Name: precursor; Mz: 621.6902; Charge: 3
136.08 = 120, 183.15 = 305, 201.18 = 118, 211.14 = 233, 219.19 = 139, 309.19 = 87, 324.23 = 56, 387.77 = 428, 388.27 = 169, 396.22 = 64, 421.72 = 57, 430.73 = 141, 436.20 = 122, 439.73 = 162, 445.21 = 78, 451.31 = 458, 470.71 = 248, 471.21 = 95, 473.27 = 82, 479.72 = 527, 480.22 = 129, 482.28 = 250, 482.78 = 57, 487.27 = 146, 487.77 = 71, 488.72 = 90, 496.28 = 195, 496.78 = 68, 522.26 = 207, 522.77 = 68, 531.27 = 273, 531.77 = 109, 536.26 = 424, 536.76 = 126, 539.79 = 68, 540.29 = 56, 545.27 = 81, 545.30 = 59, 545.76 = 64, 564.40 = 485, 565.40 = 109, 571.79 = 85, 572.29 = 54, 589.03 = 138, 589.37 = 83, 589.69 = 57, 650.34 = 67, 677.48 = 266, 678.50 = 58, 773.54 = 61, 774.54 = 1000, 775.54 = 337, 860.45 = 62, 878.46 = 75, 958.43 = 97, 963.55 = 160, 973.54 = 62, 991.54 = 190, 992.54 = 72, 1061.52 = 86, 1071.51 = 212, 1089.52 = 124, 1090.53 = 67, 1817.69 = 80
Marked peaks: y4++ (387.77), y1 (451.31), b6-H2O++ (470.71), b6++ (479.72), b7-H2O++ (536.26), b7++ or b2-H2O (545.27), y2 (564.40), y2 M+1 (565.40), b9++ (650.34), y3 (677.48), y3 M+1 (678.50), b4 (773.54), y4 (774.54), y4 M+1 (775.54), b6 (958.43), b7-H2O (1071.51), b7 (1089.52)
Top candidate: [iTRAQ8plex]-EELPANMPIP[Oxidation]K[iTRAQ8plex]
Chance of being right: 99%
Mods: an iTRAQ 8-plex tag on the N-terminus, oxidation on P10 and an iTRAQ 8-plex tag on K11
Molecular formula: C69[13C]14H139N19[15N]2O24S
Calculated monoisotopic mass: 1862.0433 Da
Explained intensity: 48%
Measured neutral mass: 1862.049 Da
Order not shown by the fragments: E1-P4, A5-N6

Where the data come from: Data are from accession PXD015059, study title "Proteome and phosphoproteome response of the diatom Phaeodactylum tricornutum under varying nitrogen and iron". Sample: Phaeodactylum tricornutum. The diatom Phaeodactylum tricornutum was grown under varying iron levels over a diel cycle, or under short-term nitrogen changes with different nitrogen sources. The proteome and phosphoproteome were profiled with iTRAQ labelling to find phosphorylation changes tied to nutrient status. Sample details: material: cells; fraction: fraction 2. Acquired on LTQ Orbitrap Velos. Fragment tolerance: 0.5 m/z.